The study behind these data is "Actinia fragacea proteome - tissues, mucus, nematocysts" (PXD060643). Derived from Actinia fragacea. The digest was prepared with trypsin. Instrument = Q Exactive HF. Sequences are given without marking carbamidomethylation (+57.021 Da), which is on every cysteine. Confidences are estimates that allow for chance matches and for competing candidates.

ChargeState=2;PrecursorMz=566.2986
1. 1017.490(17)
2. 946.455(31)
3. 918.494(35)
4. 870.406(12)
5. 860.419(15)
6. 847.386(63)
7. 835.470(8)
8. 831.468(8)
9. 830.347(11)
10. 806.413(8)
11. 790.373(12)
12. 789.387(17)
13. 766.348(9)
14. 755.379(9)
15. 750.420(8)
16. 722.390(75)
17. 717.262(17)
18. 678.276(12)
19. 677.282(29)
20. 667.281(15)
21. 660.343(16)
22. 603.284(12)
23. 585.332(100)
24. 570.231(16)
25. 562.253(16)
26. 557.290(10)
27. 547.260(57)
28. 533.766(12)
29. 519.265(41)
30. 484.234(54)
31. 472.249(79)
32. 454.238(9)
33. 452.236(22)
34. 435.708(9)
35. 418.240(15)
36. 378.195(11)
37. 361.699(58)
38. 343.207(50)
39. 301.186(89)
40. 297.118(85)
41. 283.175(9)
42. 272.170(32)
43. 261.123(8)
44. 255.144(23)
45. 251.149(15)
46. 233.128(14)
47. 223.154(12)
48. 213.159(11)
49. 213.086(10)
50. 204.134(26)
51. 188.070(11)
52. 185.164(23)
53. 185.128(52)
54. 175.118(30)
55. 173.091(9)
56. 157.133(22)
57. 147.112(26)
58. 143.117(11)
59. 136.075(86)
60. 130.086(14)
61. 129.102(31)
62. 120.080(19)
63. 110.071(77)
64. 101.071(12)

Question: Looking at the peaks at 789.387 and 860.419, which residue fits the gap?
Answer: With a residue mass of 71.037, alanine (A) matches the gap of 71.032.

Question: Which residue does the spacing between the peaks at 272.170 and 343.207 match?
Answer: Delta = 71.037; match: alanine (A) (residue mass 71.037).

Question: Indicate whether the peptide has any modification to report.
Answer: Yes. What should be reported: cyclisation to pyroglutamate on the N-terminus.

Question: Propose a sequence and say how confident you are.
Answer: [-17.0265]-QGQLHIEAPR (very strong)

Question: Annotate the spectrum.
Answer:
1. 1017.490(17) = ?
2. 946.455(31) = ?
3. 918.494(35) = ?
4. 870.406(12) = ?
5. 860.419(15) = b8
6. 847.386(63) = ?
7. 835.470(8) = y7
8. 831.468(8) = ?
9. 830.347(11) = ?
10. 806.413(8) = ?
11. 790.373(12) = ?
12. 789.387(17) = b7
13. 766.348(9) = ?
14. 755.379(9) = ?
15. 750.420(8) = ?
16. 722.390(75) = y6
17. 717.262(17) = ?
18. 678.276(12) = ?
19. 677.282(29) = ?
20. 667.281(15) = ?
21. 660.343(16) = b6
22. 603.284(12) = ?
23. 585.332(100) = y5
24. 570.231(16) = ?
25. 562.253(16) = ?
26. 557.290(10) = prec-H2O²⁺
27. 547.260(57) = b5
28. 533.766(12) = ?
29. 519.265(41) = a5
30. 484.234(54) = ?
31. 472.249(79) = y4
32. 454.238(9) = y4-H2O
33. 452.236(22) = ?
34. 435.708(9) = ?
35. 418.240(15) = y7²⁺
36. 378.195(11) = ?
37. 361.699(58) = y6²⁺
38. 343.207(50) = y3
39. 301.186(89) = ?
40. 297.118(85) = b3
41. 283.175(9) = ?
42. 272.170(32) = y2
43. 261.123(8) = ?
44. 255.144(23) = y2-NH3
45. 251.149(15) = int LH
46. 233.128(14) = ?
47. 223.154(12) = int LH-CO
48. 213.159(11) = ?
49. 213.086(10) = ?
50. 204.134(26) = ?
51. 188.070(11) = ?
52. 185.164(23) = ?
53. 185.128(52) = ?
54. 175.118(30) = y1
55. 173.091(9) = ?
56. 157.133(22) = ?
57. 147.112(26) = ?
58. 143.117(11) = ?
59. 136.075(86) = ?
60. 130.086(14) = ?
61. 129.102(31) = ?
62. 120.080(19) = ?
63. 110.071(77) = immonium H
64. 101.071(12) = immonium Q